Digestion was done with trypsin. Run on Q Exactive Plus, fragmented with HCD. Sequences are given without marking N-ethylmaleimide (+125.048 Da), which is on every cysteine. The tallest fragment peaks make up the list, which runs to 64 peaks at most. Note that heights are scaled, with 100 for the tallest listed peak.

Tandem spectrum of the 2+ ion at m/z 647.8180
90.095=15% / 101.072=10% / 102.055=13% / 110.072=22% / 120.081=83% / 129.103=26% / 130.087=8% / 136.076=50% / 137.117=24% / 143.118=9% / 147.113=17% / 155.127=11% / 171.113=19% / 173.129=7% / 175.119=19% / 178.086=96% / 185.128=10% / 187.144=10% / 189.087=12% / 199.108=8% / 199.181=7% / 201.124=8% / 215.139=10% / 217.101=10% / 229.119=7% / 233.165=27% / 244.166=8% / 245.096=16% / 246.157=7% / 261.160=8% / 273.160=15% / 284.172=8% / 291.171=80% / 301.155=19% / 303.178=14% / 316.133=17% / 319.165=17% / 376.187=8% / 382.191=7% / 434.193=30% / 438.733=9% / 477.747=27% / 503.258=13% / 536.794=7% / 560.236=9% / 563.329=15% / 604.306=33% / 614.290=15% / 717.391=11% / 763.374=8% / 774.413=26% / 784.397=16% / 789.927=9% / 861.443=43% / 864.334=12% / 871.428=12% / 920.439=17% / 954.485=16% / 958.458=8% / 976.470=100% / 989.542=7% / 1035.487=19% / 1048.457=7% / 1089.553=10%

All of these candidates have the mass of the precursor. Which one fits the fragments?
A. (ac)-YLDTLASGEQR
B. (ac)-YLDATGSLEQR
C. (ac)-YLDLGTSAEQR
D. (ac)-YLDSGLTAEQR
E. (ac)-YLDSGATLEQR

Select D ((ac)-YLDSGLTAEQR). Matches (b and y ions) = 7 for A, 7 for B, 9 for C, 11 for D and 9 for E.

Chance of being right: 85%
Annotated peaks: 101.072 = immonium Q, 102.055 = immonium E, 136.076 = immonium Y, 143.118 = int(GL-CO), 171.113 = int(GL), 175.119 = y1, 178.086 = a1, 187.144 = int(LT-CO), 201.124 = int(LD-CO), 215.139 = int(LT), 229.119 = int(LD), 291.171 = a2, 301.155 = b2-H2O, 303.178 = y2, 319.165 = b2, 434.193 = b3, 503.258 = y4, 560.236 = b5-H2O, 604.306 = y5, 717.391 = y6, 774.413 = y7, 861.443 = y8, 958.458 = y9-H2O, 976.470 = y9, 1089.553 = y10